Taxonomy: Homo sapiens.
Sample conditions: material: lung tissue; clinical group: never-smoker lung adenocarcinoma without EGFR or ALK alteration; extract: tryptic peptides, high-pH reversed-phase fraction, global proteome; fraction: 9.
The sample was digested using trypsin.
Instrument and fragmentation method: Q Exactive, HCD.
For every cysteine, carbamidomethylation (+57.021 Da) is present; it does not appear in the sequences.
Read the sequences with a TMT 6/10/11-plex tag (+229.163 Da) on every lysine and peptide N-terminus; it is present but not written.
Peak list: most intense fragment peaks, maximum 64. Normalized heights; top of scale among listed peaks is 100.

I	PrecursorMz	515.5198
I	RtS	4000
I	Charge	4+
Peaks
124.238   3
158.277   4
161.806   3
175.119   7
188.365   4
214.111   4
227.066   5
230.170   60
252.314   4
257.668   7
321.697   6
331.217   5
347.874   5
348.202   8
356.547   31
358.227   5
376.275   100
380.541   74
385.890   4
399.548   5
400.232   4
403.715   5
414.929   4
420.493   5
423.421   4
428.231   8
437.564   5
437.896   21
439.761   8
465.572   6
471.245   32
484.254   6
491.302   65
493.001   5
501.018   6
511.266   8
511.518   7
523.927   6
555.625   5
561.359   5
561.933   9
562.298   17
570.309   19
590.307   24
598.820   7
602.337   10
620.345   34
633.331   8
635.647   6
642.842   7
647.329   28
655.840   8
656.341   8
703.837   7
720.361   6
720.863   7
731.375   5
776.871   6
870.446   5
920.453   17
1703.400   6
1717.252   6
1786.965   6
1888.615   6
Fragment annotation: cleaved tag (230.170) | b(2)(2+) (257.668) | b(3)(2+) (321.697) | b(1) (358.227) | y(1) (376.275) | b(7)(3+) (380.541) | b(8)(3+) (399.548) | b(9)(3+) (437.564) | b(5)-17(2+) (439.761) | y(2) (491.302) | precursor-17(4+) (511.266) | precursor-17(4+)+i (511.518) | b(12)(3+) (561.933) | b(7)(2+) (570.309) | b(8)-17(2+) (590.307) | b(8)(2+) (598.820) | y(3)-18 (602.337) | y(3) (620.345) | b(9)-17(2+) (647.329) | b(9)(2+) (655.840) | b(9)(2+)+i (656.341) | b(10)(2+) (720.361) | b(10)(2+)+i (720.863) | y(4)-18 (731.375) | y(6) (920.453)
Candidate peptides: {"QRQPREDGNEEDK": "almost certain, 99%"}
Mods: only the fixed ones
Molecular formula: C78[13C]8H141N25[15N]2O31
Mass error: +0.2 ppm
Intensity explained: 64%
Protein: Y-box-binding protein 1 (YBX1, P67809)
Protein's organism: Homo sapiens